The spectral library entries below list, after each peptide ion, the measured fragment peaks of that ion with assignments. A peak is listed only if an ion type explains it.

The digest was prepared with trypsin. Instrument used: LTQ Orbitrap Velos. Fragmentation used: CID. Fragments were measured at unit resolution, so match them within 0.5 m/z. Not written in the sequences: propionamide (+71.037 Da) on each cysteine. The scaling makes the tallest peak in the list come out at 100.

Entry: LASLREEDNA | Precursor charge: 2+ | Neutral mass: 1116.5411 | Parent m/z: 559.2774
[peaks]
467.4 [10%] = y8 2+, 515.0 [44%] = b9 2+, 541.6 [52%] = b5, 550.5 [100%] = precursor-H2O 2+, 733.4 [9%] = y6, 799.5 [15%] = b7, 914.5 [10%] = b8, 916.5 [8%] = y8-NH3
933.6 [26%] = y8, 934.5 [9%] = y8 iso1, 987.5 [8%] = y9-NH3
Match confidence: 0.99